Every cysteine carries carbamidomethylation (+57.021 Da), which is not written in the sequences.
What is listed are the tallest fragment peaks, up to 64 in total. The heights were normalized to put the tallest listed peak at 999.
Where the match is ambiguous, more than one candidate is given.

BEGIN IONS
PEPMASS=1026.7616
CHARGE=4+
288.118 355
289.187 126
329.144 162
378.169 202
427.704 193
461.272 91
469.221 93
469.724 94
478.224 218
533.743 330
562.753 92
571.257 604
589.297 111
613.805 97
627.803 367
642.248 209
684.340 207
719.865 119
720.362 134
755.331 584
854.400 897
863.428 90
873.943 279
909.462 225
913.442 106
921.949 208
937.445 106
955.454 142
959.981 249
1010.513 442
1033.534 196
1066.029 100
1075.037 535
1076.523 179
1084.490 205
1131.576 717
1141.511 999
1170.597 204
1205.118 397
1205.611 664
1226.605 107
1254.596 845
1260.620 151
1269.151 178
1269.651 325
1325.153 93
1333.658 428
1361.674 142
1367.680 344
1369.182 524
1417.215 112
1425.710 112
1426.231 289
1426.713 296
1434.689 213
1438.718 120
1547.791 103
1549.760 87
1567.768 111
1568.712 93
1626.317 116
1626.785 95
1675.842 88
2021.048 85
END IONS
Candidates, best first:
  HSSDTNLVTEGLIAEQFLETTAAQLTYHGLCELTAAAK (99%)
Mods: only the fixed ones; Formula: C178H283N47O62S; Theoretical neutral mass: 4103.0157 Da; Precursor error: +0.4 ppm; Explained intensity: 94%; Bonds covered: 26 of 37; Organism: Homo sapiens; Neutral mass: 4103.017 Da; Stretches of unproven order: H1-N6, G29-L30, C31-L33, T34-A35, A36-K38
Ions assigned:
y3+ 289.187
y5+ 461.272
y8+ 863.428
y10+ 1033.534
y11+ 1170.597
y12+ 1333.658
y13+ 1434.689
y14+ 1547.791
y15+ 1675.842
y16++ 873.943
y17++ 909.462
y18++ 959.981
y19++ 1010.513
y20++ 1075.037
y21++ 1131.576
y22++ 1205.118
y23++ 1269.151
y25++ 1369.182
y26++ 1425.710
b6+ 642.248
b7+ 755.331
b7++ 378.169
b8+ 854.400
b8++ 427.704
b9+ 955.454
b9++ 478.224
b10+ 1084.490
b11+ 1141.511
b11++ 571.257
b12+ 1254.596
b12++ 627.803
b13+ 1367.680
b13++ 684.340
b14+ 1438.718
b14++ 719.865
b15+ 1567.768
b17++ 921.949
y20-H2O++ 1066.029
y23-NH3++ 1260.620
y24-NH3++ 1325.153
y26-NH3++ 1417.215
b9-H2O+ 937.445
b9-H2O++ 469.221
b10-H2O++ 533.743
b11-NH3++ 562.753
b15-H2O+ 1549.760
b17-NH3++ 913.442
a12+ 1226.605
internal TEG 288.118
internal AEQ 329.144
b9-H2O++ isotope 469.724
b14++ isotope 720.362
y22++ isotope 1205.611
y23++ isotope 1269.651
y26++ isotope 1426.231
y26++ 2nd isotope 1426.713

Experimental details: Source organism: Homo sapiens. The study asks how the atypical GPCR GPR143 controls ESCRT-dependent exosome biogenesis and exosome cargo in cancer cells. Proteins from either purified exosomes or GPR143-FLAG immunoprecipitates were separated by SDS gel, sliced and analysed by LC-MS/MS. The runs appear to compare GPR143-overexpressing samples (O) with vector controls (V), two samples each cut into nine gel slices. These spectra were measured on Q Exactive.